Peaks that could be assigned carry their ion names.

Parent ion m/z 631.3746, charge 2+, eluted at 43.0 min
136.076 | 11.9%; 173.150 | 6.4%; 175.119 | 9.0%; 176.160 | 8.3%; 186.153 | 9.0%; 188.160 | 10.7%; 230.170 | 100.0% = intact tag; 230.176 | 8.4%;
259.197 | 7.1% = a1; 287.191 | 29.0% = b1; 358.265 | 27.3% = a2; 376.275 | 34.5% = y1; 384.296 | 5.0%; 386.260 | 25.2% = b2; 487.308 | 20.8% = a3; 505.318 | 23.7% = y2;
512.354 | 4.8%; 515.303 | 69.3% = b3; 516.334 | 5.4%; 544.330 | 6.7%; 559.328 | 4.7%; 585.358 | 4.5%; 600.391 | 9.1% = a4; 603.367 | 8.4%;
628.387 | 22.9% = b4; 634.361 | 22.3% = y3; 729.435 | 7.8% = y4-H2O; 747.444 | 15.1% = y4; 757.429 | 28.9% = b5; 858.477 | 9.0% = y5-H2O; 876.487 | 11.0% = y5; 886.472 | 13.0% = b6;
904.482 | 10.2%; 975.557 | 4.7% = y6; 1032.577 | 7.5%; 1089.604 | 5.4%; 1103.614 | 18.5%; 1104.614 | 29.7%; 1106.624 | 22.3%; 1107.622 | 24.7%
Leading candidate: [+229.1629]-GVEIEEK[+229.1629]
Probability correct: 50%
Lower-ranked matches: [+229.1629]-GVELEEK[+229.1629], probability 50%
The sequence fits with Ile and with Leu.
Neutral mass: 1260.735 Da

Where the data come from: The sample is from Homo sapiens. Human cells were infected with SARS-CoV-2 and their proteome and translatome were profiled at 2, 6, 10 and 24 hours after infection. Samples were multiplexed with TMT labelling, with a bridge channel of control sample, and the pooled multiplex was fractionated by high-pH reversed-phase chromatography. Conditions of this sample: run type: fraction series; material: cells; fraction: 2. The proteins underwent trypsin digestion. The instrument was Q Exactive HF, and the fragmentation method was HCD.